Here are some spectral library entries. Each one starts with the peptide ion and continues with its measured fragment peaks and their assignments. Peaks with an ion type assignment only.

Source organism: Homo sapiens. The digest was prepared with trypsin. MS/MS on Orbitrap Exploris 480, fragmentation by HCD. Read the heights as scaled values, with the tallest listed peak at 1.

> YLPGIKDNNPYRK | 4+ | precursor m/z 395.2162
129.102 : 0.229 = y1-H2O
136.076 : 1.000 = Imm-Y
155.082 : 0.110 = internal PG
249.160 : 0.313 = a2
268.167 : 0.060 = internal LPG
277.155 : 0.033 = b2
282.170 : 0.138 = y4^2
434.572 : 0.143 = y11^3
466.278 : 0.091 = y3
509.260 : 0.038 = y8-NH3^2
509.764 : 0.041 = y8-NH3^2 isotope
517.773 : 0.073 = y8^2
563.332 : 0.275 = y4
574.317 : 0.028 = y9^2
594.309 : 0.065 = y10-NH3^2
602.826 : 0.104 = y10^2
651.356 : 0.055 = y11^2
791.415 : 0.033 = y6
889.422 : 0.031 = y7-NH3
906.441 : 0.065 = y7
Probability correct: 99%

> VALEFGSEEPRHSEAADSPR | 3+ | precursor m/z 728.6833
120.081 : 0.111 = Imm-F
143.118 : 0.219 = a2
157.133 : 0.080 = internal AL-CO
171.113 : 0.567 = b2
175.118 : 0.137 = y1
185.129 : 0.087 = internal AL
215.138 : 0.164 = internal LE-CO
243.134 : 0.208 = internal LE
284.198 : 0.180 = b3
314.171 : 0.070 = internal ALE
359.204 : 0.420 = y3
413.241 : 0.088 = b4
611.797 : 0.481 = y11^2
676.322 : 0.085 = y12^2
740.832 : 0.111 = y13^2
784.361 : 0.213 = y14^2
804.353 : 0.109 = y15-NH3^2
812.868 : 0.735 = y15^2
877.891 : 0.084 = y16-NH3^2
886.404 : 1.000 = y16^2
941.916 : 0.138 = y17-H2O^2
950.926 : 0.617 = y17^2
969.441 : 0.081 = y9
1007.469 : 0.326 = y18^2
1042.983 : 0.206 = y19^2
Probability correct: 99%

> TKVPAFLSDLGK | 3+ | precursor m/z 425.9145
120.081 : 1.000 = Imm-F
129.102 : 0.294 = y1-H2O
141.103 : 0.063 = internal PA-CO
147.113 : 0.157 = y1
169.097 : 0.115 = internal PA
186.124 : 0.050 = y2-H2O
187.108 : 0.085 = y2-NH3
201.123 : 0.246 = internal LS
204.134 : 0.309 = y2
229.117 : 0.136 = internal DL
230.151 : 0.070 = b2
316.151 : 0.104 = internal LSD
317.217 : 0.267 = y3
329.218 : 0.100 = b3
432.245 : 0.089 = y4
497.309 : 0.168 = b5
519.278 : 0.418 = y5
632.360 : 0.197 = y6
644.378 : 0.123 = b6
Probability correct: 99%